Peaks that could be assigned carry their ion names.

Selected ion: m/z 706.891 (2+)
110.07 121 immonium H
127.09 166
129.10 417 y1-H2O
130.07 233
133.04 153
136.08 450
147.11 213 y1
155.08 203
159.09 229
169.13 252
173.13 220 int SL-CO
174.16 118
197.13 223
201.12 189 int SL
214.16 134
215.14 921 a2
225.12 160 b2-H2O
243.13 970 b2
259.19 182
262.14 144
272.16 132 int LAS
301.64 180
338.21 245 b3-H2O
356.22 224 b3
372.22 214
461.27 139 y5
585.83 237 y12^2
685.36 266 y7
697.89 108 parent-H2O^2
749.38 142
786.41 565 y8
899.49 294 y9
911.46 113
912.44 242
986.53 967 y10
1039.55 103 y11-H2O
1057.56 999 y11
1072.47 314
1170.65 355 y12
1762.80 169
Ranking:
* ELLASLTSHGSGLK [99%]
Calculated mass: 1411.7671 Da
Intensity explained: 67%
Cleavages seen: 8 of 13
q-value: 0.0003
Source protein: MGC82984 protein (serpinf1.L, Q6GN71)
Location: 114-127
Observed mass: 1411.767 Da

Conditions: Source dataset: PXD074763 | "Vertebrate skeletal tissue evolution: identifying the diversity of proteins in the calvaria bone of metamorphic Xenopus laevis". Organism of origin: Xenopus laevis. The study characterises the protein composition of calvaria (frontoparietal) bone from metamorphic Xenopus laevis tadpoles, to compare variation between sister proteins produced by gene duplication. Bone matrix proteins were extracted sequentially with guanidine (E1) and then EDTA (E2) and analysed by shotgun proteomics. Recorded for this sample: material: calvaria bone (frontoparietal); time: stage NF60 (metamorphic tadpole). Enzymatic digestion was performed using trypsin. The measurements were made on Q Exactive HF-X. Where isotope peaks gave a fragment's charge, it was converted to its singly charged m/z.